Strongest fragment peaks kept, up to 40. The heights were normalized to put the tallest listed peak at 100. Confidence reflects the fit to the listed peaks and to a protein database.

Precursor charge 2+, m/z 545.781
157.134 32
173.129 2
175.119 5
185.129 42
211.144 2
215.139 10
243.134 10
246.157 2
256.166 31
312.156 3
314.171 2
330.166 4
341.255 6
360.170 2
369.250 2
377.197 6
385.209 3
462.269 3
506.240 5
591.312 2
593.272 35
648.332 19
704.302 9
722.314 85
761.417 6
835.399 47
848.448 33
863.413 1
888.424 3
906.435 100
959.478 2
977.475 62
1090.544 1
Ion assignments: 157.134 = a2+; 175.119 = y1+; 185.129 = b2+; 215.139 = int IE-CO; 243.134 = int IE; 246.157 = y2+; 256.166 = b3+; 312.156 = int IES-H2O; 314.171 = int AIE; 330.166 = int IES; 341.255 = a4+; 360.170 = y3-NH3+; 369.250 = b4+; 377.197 = y3+; 385.209 = int AAIE; 506.240 = y4+; 593.272 = y5+; 704.302 = y6-H2O+; 722.314 = y6+; 835.399 = y7+; 888.424 = y8-H2O+; 906.435 = y8+; 977.475 = y9+
Putative peptide: IAAIESEMAR, 99%
Mods: none
Elemental formula: C45H79N13O16S
Share of listed intensity explained: 88%
Bond coverage: 9 of 9
Measured neutral mass: 1089.547 Da

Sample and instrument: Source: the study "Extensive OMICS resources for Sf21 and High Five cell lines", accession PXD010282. The study's record names Spodoptera frugiperda and Trichoplusia ni. Sample details: strain: High Five; material: cells; extract: tryptic peptides, high pH reversed-phase prefractionated; method: MaxQuant Andromeda peak list, HCD FTMS. Digestion: trypsin. The software merged each recognised isotope cluster into one peak at charge 1.